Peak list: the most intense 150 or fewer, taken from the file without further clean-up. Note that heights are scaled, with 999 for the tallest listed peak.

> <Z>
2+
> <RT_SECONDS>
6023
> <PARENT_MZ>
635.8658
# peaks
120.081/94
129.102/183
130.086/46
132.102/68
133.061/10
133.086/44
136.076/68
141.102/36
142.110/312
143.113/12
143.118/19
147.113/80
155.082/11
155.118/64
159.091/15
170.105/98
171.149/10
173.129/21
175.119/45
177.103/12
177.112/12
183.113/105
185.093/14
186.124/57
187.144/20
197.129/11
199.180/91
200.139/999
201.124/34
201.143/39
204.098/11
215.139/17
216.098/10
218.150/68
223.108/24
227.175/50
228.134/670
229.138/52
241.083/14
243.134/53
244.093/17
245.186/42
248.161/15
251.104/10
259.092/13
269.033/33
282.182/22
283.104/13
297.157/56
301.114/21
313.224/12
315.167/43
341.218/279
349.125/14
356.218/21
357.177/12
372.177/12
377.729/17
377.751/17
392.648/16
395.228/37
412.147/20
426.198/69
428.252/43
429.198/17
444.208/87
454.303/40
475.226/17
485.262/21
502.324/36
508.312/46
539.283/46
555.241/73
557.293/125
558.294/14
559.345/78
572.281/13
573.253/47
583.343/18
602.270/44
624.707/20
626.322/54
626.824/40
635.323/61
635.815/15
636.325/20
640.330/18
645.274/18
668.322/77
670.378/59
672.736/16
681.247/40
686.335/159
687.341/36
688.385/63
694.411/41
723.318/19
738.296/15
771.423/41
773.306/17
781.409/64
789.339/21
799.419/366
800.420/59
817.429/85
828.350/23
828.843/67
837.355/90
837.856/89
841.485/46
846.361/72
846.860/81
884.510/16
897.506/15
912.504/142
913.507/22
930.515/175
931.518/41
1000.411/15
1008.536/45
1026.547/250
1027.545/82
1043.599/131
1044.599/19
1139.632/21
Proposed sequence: NIILEEGKEIL (secure, 99%)
Molecular formula: C57H99N13O19 | Error: -0.8 ppm | Bonds covered: 9 of 10 | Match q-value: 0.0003 | From protein: Cofilin-1 (CFL1, P23528) | Species: Homo sapiens | Residues the ladder does not order: N1-I2
Assigned peaks: y(1) 132.102, internal GK 186.124, a(2) 200.139, a(2) 13C 201.143, internal LE-28 215.139, y(2)-18 227.175, b(2) 228.134, b(2) 13C 229.138, internal EE-18 241.083, internal LE 243.134, y(2) 245.186, internal EE 259.092, internal EGK-18 297.157, a(3) 313.224, internal EGK 315.167, b(3) 341.218, y(3)-18 356.218, internal LEE 372.177, internal GKEI 428.252, internal LEEG 429.198, internal EEGK 444.208, b(4) 454.303, internal ILEE 485.262, y(4) 502.324, y(5) 559.345, b(5) 583.343, y(6)-18 670.378, y(6) 688.385, y(7)-18 799.419, y(7)-18 13C 800.420, y(7) 817.429, b(8) 897.506, y(8)-18 912.504, y(8)-18 13C 913.507, y(8) 930.515, y(8) 13C 931.518, b(9)-18 1008.536, b(9) 1026.547, b(9) 13C 1027.545, y(9) 1043.599, y(9) 13C 1044.599, b(10) 1139.632

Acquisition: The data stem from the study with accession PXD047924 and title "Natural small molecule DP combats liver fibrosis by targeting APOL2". Material from Homo sapiens was analysed. Experimental condition: strain: LX-2; material: hepatic stellate cell lysate (in vitro labeling); comparison: 20 µM DP-PT probe versus 20 µM DP-PT probe plus 100 µM DP. The protease used was trypsin. Instrument used: Q Exactive. Fragmentation used: HCD.